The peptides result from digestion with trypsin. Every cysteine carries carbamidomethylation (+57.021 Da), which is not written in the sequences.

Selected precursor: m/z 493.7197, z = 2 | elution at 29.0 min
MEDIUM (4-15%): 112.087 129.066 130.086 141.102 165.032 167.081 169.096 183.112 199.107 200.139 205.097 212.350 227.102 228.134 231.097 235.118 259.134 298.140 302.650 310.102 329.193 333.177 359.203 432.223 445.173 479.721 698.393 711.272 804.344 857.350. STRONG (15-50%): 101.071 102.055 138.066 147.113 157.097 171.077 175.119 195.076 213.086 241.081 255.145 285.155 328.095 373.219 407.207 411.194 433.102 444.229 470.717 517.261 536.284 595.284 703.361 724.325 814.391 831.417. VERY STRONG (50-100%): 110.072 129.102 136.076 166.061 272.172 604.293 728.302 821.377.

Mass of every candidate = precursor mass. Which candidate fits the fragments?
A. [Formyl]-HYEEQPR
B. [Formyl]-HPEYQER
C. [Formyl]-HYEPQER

Select B ([Formyl]-HPEYQER).

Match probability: 0.90
Fragment ions: y1 +R (175.119) | y3 +QE (432.223) | y4 +Y (595.284) | y5 +E (724.325) | y6 +P (821.377) | y6++ (411.194) | b1 +[Formyl]-H (166.061) | a1 (138.066) | a2 (235.118) | immonium Q (101.071) | immonium E (102.055) | immonium H (110.072) | immonium R-NH3 (112.087) | immonium Y (136.076)